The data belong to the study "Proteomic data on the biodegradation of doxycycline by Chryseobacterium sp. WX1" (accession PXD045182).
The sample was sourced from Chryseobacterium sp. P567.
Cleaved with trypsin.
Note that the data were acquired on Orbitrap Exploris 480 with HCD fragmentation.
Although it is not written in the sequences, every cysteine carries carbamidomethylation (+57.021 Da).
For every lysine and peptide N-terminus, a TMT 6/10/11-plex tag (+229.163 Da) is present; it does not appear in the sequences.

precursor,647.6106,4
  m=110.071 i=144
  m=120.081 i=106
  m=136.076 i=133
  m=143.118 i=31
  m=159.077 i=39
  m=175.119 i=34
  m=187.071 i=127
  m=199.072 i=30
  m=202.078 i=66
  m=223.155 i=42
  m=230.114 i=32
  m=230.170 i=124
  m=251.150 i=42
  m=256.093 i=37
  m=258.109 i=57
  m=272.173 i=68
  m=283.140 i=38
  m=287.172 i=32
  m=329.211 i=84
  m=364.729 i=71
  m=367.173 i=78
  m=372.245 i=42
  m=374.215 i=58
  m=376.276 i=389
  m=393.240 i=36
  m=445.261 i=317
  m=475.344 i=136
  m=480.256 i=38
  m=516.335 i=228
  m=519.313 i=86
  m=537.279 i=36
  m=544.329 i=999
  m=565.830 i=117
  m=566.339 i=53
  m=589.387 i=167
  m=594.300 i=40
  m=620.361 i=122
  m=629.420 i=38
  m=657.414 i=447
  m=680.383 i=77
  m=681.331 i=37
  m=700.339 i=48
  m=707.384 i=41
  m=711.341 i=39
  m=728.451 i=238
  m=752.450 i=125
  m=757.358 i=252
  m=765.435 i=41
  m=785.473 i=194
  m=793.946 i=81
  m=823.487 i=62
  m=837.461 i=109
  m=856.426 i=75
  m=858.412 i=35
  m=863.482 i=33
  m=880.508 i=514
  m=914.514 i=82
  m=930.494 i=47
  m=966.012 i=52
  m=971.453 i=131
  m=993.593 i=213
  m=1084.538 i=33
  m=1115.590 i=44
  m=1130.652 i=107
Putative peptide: TNVIAGESGGITQHIGAYNVK (almost certain, 99%)
Modified residues: only the fixed ones; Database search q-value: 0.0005; Neutral mass: 2586.413 Da
Fragment annotation: 110.071 -> imm H, 136.076 -> imm Y, 159.077 -> int. GE-CO, 187.071 -> int. GE, 223.155 -> int. HI-CO, 230.114 -> int. TQ, 230.170 -> whole tag, 251.150 -> int. HI, 258.109 -> int. AGE, 367.173 -> int. TQH, 376.276 -> y1, 445.261 -> b2, 475.344 -> y2, 480.256 -> int. ITQH, 516.335 -> a3, 544.329 -> b3, 565.830 -> y8 2+, 589.387 -> y3, 629.420 -> a4, 657.414 -> b4, 680.383 -> y10 2+, 728.451 -> b5, 752.450 -> y4, 765.435 -> y12 2+, 785.473 -> b6, 793.946 -> y13 2+, 823.487 -> y5, 837.461 -> y14 2+, 863.482 -> y6-NH3, 880.508 -> y6, 914.514 -> b7, 930.494 -> y16 2+, 966.012 -> y17 2+, 993.593 -> y7, 1115.590 -> b10, 1130.652 -> y8